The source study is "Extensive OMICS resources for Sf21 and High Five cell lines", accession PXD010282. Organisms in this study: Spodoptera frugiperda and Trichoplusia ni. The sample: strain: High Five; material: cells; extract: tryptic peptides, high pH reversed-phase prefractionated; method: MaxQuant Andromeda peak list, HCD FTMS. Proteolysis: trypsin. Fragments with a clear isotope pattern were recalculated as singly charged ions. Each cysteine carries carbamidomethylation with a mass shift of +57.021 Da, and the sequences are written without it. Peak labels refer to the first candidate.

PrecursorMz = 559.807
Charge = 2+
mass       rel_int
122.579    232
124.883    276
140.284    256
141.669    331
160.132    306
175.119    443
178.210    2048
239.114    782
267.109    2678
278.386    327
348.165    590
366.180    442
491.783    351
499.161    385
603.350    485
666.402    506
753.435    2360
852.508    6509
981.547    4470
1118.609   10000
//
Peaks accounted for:
| m/z | ion |
|---|---|
| 175.12 | y(1) |
| 239.11 | a(2) |
| 267.11 | b(2) |
| 348.17 | b(3)-H2O |
| 366.18 | b(3) |
| 666.40 | y(5) |
| 753.44 | y(6) |
| 852.51 | y(7) |
| 981.55 | y(8) |
| 1118.61 | precursor |
Peptide matches:
  HEVSLQHLR: 99%
Molecular formula: C48H79N17O14
Calculated mass: 1117.5992 Da
Intensity explained: 85%
Bonds covered: 5 of 8
Source protein: Nucleoprotein TPR (LOC113495827, A0A7E5VQQ7)